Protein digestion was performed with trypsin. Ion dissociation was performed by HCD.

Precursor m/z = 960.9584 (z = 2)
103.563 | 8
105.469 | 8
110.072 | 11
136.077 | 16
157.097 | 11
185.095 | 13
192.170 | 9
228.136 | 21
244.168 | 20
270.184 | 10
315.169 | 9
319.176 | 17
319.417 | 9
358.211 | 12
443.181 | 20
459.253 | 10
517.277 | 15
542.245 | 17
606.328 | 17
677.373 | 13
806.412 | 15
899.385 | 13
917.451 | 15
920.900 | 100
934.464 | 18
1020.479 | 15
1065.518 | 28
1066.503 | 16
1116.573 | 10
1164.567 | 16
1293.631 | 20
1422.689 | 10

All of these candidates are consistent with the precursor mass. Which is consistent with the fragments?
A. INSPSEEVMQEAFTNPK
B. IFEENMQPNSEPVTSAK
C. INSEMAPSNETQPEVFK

A
b and y ions matched to peaks: 12 for A, 0 for B and 2 for C.

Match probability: 0.99
Ions assigned: b2 (228.14); y2 (244.17); b3 (315.17); y3 (358.21); int. PSEE (443.18); y4 (459.25); y5 (606.33); y6 (677.37); y7 (806.41); y8-NH3 (917.45); y8 (934.46); y9 (1065.52); y10 (1164.57); y11 (1293.63); y12 (1422.69)